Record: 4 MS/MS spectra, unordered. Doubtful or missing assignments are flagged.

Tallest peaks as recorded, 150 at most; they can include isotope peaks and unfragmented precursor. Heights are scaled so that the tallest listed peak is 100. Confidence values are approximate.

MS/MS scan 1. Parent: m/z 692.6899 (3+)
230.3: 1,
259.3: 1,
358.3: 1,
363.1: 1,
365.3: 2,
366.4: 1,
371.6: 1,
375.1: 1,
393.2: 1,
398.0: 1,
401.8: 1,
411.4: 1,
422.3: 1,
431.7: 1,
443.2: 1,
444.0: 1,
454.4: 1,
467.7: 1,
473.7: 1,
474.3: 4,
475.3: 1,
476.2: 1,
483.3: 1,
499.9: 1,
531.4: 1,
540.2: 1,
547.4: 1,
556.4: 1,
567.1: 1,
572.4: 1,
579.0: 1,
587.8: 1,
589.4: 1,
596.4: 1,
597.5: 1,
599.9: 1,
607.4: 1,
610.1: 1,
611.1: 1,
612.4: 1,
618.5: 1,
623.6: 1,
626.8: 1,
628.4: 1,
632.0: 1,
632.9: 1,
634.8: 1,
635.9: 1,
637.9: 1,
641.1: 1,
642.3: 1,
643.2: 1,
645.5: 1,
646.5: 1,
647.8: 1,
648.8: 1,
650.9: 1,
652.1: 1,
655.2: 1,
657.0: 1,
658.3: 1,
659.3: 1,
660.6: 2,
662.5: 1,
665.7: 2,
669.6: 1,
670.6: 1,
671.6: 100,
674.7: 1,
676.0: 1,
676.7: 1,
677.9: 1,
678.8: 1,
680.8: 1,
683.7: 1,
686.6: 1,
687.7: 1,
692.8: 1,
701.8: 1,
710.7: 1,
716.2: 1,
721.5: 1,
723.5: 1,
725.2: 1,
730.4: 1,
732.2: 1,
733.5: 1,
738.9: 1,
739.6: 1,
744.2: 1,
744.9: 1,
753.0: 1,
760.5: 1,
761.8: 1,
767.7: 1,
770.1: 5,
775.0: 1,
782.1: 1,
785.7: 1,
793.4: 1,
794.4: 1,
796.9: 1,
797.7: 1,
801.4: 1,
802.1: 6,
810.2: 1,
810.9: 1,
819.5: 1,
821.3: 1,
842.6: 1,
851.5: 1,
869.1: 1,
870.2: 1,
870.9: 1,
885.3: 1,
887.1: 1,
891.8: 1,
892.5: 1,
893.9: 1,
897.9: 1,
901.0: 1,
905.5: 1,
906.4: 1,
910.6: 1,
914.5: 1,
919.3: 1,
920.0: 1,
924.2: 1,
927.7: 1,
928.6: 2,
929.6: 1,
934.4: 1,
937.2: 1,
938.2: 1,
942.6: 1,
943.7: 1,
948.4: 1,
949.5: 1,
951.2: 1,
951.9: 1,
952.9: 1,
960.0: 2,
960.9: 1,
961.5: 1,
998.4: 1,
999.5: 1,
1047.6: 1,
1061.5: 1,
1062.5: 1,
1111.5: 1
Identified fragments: none made
Peptide call: unassigned

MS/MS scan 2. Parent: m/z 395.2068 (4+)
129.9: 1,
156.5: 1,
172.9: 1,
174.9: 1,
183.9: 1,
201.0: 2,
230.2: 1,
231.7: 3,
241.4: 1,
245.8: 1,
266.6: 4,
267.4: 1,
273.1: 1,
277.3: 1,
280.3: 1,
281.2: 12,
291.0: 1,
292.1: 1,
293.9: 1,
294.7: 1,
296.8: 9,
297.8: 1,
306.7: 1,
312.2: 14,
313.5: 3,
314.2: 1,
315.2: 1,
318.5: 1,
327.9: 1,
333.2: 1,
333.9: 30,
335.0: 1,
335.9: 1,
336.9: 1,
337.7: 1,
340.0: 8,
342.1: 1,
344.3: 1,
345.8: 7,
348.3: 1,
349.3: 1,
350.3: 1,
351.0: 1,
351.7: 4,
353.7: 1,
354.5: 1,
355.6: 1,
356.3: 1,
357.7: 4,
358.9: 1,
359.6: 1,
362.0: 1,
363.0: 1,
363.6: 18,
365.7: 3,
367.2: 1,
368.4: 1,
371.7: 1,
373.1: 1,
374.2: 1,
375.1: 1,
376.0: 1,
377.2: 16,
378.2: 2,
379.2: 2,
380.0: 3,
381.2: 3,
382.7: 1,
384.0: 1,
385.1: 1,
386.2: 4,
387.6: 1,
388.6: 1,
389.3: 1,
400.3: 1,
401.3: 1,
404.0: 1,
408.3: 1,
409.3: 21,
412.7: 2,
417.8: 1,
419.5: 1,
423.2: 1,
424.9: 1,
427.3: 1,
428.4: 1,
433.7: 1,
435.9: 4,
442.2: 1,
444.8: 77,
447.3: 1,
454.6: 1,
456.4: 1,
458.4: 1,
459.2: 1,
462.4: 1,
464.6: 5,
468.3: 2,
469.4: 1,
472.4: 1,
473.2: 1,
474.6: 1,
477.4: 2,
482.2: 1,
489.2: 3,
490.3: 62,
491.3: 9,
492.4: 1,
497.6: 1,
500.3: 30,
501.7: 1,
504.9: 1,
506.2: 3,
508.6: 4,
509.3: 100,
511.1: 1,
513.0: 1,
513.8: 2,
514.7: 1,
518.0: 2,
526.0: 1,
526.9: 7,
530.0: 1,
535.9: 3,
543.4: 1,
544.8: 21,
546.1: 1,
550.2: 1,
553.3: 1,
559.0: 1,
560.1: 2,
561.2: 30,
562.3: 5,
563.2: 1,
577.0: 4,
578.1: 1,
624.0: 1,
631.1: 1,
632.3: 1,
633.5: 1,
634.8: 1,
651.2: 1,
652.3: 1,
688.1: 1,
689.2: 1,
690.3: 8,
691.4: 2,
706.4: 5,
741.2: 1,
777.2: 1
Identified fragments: [(281.2, "b3(2+)"), (296.8, "y7(3+)"), (312.2, "y2"), (340.0, "y8(3+)"), (363.6, "y9(3+)"), (365.7, "y5(2+)"), (377.2, "b1"), (378.2, "b1 iso1"), (381.2, "b5(2+)"), (409.3, "y6(2+)"), (444.8, "y7(2+)"), (489.2, "b7-18(2+)"), (490.3, "b2"), (491.3, "b2 iso1"), (500.3, "y8-18(2+)"), (509.3, "y8(2+)"), (544.8, "y9(2+)"), (561.2, "b3"), (562.3, "b3 iso1"), (690.3, "b4"), (691.4, "b4 iso1")]
Peptide call: [TMT6plex]-FLAEASM[Oxidation]RDHR - 99%
Elemental formula: C64[13C]4H109N20[15N]O20S; Backbone bonds with an ion: 7 of 10; Protein match: Threonine--tRNA ligase, cytoplasmic (THS1, P04801)

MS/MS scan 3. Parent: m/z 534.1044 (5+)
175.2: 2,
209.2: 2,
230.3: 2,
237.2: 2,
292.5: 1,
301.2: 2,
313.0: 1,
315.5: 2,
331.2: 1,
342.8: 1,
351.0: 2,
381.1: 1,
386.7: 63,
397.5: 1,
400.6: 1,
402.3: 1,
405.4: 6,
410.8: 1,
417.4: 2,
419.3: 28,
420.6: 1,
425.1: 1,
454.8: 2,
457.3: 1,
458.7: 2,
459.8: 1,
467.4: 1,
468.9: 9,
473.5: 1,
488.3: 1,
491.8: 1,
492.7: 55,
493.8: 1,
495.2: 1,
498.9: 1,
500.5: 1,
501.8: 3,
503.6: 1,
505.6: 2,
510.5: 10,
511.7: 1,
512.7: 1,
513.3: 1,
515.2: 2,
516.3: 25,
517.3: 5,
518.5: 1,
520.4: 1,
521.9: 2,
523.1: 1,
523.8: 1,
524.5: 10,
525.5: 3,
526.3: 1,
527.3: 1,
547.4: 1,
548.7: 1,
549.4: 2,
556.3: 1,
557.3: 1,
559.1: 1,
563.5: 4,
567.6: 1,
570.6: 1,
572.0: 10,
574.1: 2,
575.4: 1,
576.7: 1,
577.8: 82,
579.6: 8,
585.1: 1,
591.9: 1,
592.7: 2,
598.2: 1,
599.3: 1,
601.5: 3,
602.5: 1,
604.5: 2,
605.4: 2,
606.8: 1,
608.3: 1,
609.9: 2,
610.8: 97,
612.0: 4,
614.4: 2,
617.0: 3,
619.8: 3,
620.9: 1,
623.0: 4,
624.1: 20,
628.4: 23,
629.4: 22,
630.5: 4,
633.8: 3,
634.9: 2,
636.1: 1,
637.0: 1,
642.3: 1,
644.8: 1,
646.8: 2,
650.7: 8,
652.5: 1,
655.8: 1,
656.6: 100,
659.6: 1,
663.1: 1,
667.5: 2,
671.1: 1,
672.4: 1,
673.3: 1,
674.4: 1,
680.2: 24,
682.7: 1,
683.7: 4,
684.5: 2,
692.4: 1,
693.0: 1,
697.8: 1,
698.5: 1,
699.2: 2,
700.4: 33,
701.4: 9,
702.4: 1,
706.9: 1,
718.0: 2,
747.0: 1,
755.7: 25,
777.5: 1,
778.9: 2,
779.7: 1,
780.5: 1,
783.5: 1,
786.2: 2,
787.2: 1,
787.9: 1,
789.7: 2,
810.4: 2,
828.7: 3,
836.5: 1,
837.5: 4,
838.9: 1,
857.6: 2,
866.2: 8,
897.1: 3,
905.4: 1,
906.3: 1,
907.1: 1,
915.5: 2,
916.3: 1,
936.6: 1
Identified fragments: [(175.2, "y1"), (209.2, "y3(2+)"), (419.3, "b6(2+)"), (468.9, "b7(2+)"), (516.3, "b3"), (517.3, "b3 iso1"), (524.5, "y11(3+)"), (572.0, "y12-18(3+) or y12-17(3+)"), (579.6, "y7(2+)"), (610.8, "y13(3+)"), (633.8, "b10(2+)"), (656.6, "y14(3+)"), (680.2, "y15(3+)"), (700.4, "b5"), (755.7, "b12(2+)"), (837.5, "b6"), (866.2, "y12(2+)")]
Peptide call: [TMT6plex]-ATNIAHVC[Carbamidomethyl]GLQDK[TMT6plex]VQRIER - 99%
Elemental formula: C108[13C]8H198N34[15N]2O33S; Backbone bonds with an ion: 10 of 18; Protein match: Phosphoribosylformylglycinamidine synthase (ADE6, P38972)

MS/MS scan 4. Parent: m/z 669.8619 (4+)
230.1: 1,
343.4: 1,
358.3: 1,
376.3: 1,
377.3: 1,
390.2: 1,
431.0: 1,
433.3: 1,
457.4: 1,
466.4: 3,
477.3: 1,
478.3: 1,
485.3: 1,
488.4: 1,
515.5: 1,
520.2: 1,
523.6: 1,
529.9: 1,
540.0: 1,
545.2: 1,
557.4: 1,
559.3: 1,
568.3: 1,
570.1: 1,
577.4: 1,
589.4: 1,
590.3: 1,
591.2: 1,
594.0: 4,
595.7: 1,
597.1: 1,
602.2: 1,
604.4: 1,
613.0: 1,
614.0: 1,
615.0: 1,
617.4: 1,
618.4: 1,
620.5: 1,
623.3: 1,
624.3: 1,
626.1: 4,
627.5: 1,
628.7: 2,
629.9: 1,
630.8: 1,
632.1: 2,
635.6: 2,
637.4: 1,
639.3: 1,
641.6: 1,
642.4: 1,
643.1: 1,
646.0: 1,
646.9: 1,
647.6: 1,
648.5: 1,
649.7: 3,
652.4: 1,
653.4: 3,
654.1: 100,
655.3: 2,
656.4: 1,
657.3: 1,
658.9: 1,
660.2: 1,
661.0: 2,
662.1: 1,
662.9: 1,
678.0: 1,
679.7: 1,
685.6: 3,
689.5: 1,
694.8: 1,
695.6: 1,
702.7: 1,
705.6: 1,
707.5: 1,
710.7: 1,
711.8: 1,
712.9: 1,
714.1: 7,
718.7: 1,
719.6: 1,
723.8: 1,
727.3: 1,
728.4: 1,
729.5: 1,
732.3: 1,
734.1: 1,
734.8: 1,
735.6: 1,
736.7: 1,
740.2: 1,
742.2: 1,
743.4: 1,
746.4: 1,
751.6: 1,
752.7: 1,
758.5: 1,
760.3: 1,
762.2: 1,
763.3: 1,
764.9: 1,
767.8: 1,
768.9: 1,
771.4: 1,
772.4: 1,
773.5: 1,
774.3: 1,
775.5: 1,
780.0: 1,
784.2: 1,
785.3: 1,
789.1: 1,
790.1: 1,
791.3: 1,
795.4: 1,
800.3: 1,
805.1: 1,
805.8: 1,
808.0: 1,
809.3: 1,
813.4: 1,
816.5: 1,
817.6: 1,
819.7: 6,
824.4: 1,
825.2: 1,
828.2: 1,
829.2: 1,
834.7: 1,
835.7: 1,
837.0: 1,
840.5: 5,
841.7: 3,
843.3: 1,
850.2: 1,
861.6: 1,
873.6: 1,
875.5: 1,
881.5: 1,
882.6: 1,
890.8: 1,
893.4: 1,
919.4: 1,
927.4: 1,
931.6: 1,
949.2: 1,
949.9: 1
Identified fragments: none made
Peptide call: no reliable match

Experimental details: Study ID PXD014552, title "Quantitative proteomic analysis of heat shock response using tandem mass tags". Material from Saccharomyces cerevisiae was analysed. Yeast proteome changes during the heat shock response were quantified with TMT 2-plex labelling to assess the precision of peptide-level quantitation using multinotch MS3. Each labelled mix combines two conditions, was fractionated by basic-pH reversed-phase chromatography, and was analysed as a series of fractions; three such experiments were run. Fragment m/z values are accurate only to about 0.5.